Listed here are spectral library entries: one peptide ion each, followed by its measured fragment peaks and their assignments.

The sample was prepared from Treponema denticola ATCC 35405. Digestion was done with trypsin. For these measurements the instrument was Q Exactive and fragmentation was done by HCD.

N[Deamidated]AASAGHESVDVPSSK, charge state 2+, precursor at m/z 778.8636
129.102 65 "y1-H2O"; 130.086 18 "y1-NH3"; 136.076 17; 143.119 3; 147.113 27 "y1"
157.098 4; 158.093 10; 159.077 16 "a2"; 167.093 4; 169.134 25
171.113 4; 175.119 19; 185.092 7; 186.087 4; 187.072 32 "b2"
195.089 7; 197.129 39; 199.108 8; 201.106 9; 216.134 17 "y2-H2O"
227.104 10; 229.100 35; 234.145 52 "y2"; 240.134 7; 241.082 4 "b3-NH3"
248.161 4; 254.114 12; 258.109 12 "b3"; 267.112 5; 273.135 10
298.103 3; 301.130 13; 302.133 22 "SVD internal"; 303.168 10 "y3-H2O"; 310.159 17
318.124 12; 321.177 61 "y3"; 324.129 5 "GHE internal"; 327.131 10 "b4-H2O"; 328.169 39
331.164 4; 335.149 32; 345.142 4 "b4"; 360.142 33; 370.177 4
382.216 4; 383.213 16; 397.189 4; 399.224 4; 400.222 20 "y4-H2O"
414.159 12; 418.230 96 "y4"; 429.159 15; 431.220 15; 434.209 5
447.172 16; 452.218 53; 459.209 22; 464.193 9; 482.198 4
516.195 4; 517.301 24 "y5"; 528.232 9; 542.771 10 "y10^2"; 543.264 4
546.238 18; 561.213 4; 568.236 8; 582.264 11 "a7"; 583.259 18
597.255 3; 610.259 11 "b7"; 615.261 4; 625.255 11; 632.330 4 "y6"
650.249 18; 651.285 10; 662.300 10 "b14^2"; 667.301 4; 680.312 100
688.303 4; 696.306 5; 724.330 11; 739.304 13 "b8"; 761.284 20
761.383 18; 762.273 8; 783.327 10; 818.424 11 "y8"; 826.341 4 "b9"
854.373 7; 882.388 4; 907.395 4 "b10-H2O"; 925.408 10 "b10"; 947.471 9 "y9"
1022.412 4 "b11-H2O"; 1040.430 35 "b11"; 1100.526 4; 1139.489 14 "b12"; 1141.537 5 "y11"
Match confidence: very strong